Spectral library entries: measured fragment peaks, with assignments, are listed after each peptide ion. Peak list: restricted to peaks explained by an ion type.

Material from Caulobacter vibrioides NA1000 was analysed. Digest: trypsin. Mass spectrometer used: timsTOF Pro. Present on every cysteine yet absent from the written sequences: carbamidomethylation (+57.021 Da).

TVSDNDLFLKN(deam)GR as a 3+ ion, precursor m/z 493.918
232.1433 (15) y2
347.1649 (23) y3
368.2156 (13) y6^2
432.1340 (27) internal-SDND
475.2604 (13) y4
500.2069 (8) b5-17
571.3186 (10) y5-17
588.3430 (59) y5
596.7979 (8) y10^2
614.2355 (13) b6-18
631.3102 (21) y11-18^2
735.4142 (55) y6
1279.6332 (100) y11
ID confidence: near certain, 99%

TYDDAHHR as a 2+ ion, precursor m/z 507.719
237.1247 (21) a2
265.1187 (3) b2
312.1782 (11) y2
380.1452 (4) b3
394.1246 (2) internal-YDD
432.2105 (2) y3-17
439.1576 (1) internal-DDAH
449.2361 (13) y3
495.1708 (3) b4
503.2471 (1) y4-17
520.2719 (23) y4
538.2098 (1) a5
548.1982 (1) b5-18
566.2059 (1) b5
635.2982 (30) y5
675.2696 (4) a6
685.2552 (1) b6-18
703.2642 (5) b6
750.3251 (100) y6
812.3274 (2) a7
840.3245 (2) b7
895.3762 (2) y7-18
913.3892 (31) y7
1014.4363 (74) parent
ID confidence: near certain, 99%

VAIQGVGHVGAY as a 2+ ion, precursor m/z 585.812
284.1969 (12) b3
351.1783 (6) internal-GVGH
384.2566 (5) a4
412.2504 (19) b4
500.7614 (24) y10^2
603.2848 (17) y6
702.3642 (8) y7
759.3788 (100) y8
762.4141 (11) b8
887.4330 (53) y9
918.5132 (7) b10
1000.5198 (12) y10
1071.5707 (5) y11
ID confidence: near certain, 99%